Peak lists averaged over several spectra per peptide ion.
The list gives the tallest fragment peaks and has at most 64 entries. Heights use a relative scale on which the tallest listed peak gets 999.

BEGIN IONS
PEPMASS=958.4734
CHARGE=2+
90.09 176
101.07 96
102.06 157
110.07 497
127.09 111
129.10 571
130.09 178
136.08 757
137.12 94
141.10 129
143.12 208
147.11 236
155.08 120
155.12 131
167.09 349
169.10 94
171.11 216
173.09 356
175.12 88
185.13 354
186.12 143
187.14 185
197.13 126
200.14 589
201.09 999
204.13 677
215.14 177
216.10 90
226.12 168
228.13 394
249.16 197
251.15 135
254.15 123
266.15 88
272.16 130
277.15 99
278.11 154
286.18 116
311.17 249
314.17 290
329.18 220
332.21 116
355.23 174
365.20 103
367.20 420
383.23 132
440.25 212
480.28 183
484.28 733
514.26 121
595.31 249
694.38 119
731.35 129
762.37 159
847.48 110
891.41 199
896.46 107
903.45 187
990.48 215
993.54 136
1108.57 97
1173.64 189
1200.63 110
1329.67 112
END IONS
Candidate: (+56.03)-GITINTSHVEYDTPTR(+56.03), probability 0.60
Annotation:
136.08,imm. Y
110.07,imm. H
314.17,y2-H2O
102.06,imm. E
1108.57,b10

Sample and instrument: In terms of species, the sample is from Escherichia coli. The spectra were recorded with HCD fragmentation.